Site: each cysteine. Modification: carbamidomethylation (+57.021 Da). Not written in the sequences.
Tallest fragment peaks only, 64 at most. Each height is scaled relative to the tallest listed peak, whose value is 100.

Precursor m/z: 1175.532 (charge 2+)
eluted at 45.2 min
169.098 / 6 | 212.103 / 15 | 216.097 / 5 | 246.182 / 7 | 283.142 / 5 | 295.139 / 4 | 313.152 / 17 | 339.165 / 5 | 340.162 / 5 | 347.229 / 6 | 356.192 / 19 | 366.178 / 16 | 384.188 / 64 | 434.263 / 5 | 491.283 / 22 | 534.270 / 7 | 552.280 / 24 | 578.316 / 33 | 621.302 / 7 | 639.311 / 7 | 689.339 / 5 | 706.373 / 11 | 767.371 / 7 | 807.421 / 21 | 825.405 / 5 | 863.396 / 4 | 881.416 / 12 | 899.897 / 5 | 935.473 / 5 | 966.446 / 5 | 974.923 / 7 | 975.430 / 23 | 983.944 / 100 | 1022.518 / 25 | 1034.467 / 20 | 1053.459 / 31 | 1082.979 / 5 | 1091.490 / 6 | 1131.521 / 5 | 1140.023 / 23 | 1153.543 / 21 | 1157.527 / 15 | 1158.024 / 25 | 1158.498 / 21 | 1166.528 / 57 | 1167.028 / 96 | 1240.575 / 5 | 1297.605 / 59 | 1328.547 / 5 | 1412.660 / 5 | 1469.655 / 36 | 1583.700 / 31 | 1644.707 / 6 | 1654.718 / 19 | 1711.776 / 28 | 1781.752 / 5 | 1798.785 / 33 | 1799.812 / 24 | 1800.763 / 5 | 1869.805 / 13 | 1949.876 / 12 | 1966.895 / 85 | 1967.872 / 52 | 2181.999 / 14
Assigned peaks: [(246.18, "y2"), (347.23, "y3"), (434.26, "y4"), (491.28, "y5"), (578.32, "y6"), (706.37, "y7"), (807.42, "y8"), (935.47, "y9"), (1022.52, "y10"), (1153.54, "y11"), (1240.58, "y12"), (1297.61, "y13"), (1469.66, "y15"), (1583.70, "y16"), (1654.72, "y17"), (1711.78, "y18"), (1798.79, "y19"), (899.90, "y19++"), (1869.81, "y20"), (1966.90, "y21"), (983.94, "y21++"), (1034.47, "y22++"), (2182.00, "y23"), (1091.49, "y23++"), (1140.02, "y24++"), (169.10, "b2"), (283.14, "b3"), (384.19, "b4"), (552.28, "b6"), (639.31, "b7"), (767.37, "b9"), (881.42, "b10"), (1053.46, "b12"), (1328.55, "b15"), (1644.71, "b18"), (689.34, "y7-NH3"), (1781.75, "y19-NH3"), (1949.88, "y21-NH3"), (974.92, "y21-H2O++"), (975.43, "y21-NH3++"), (1082.98, "y23-NH3++"), (1131.52, "y24-NH3++"), (366.18, "b4-H2O"), (534.27, "b6-H2O"), (621.30, "b7-H2O"), (863.40, "b10-H2O"), (356.19, "a4"), (1166.53, "parent-H2O++"), (1167.03, "parent-NH3++"), (212.10, "internal PN"), (216.10, "internal NT"), (295.14, "internal PNT-H2O"), (313.15, "internal PNT")]
Top candidate: APNTPASGANGDGSMSQTQSGSTVK
Assignment confidence: 0.99
Modifications: none; Chemical formula: C92H152N30O40S; Monoisotopic mass: 2349.0503 Da; Bond coverage: 22 of 24; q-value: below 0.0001; Organism: Achromobacter lyticus; Order taken from the database: G11-D12, V24-K25

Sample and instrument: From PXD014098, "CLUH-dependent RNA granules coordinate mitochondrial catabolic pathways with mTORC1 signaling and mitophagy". The origin of the sample is Mus musculus. Recorded for this sample: material: primary hepatocytes; genotype: liver-specific Cluh knockout. Digestion was done with trypsin. Instrument: Q Exactive, HCD.